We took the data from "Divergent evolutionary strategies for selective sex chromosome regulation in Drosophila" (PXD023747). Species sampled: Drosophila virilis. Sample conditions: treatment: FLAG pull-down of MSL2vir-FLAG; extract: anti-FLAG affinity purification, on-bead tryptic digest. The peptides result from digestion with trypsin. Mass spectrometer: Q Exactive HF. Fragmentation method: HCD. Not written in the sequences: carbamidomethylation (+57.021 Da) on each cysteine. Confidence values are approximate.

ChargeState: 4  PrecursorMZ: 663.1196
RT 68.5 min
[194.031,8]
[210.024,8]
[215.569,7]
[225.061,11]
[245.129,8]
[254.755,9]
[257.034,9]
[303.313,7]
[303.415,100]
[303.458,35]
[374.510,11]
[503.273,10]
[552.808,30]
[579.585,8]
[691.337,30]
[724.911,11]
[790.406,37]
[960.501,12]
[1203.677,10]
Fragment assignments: y7 = 790.41; b10²⁺ = 552.81; y6 = 691.34; y9 = 960.50; b9²⁺ = 503.27; b11 = 1203.68; y2-NH3 = 245.13
Matches:
1) ELIRVHGAEVVPFLQGLVTNDVSR with an M+1 precursor - highly likely, 90%
Mods: none | Molecular formula: C118H194N34O35 | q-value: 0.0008 | Species: Drosophila virilis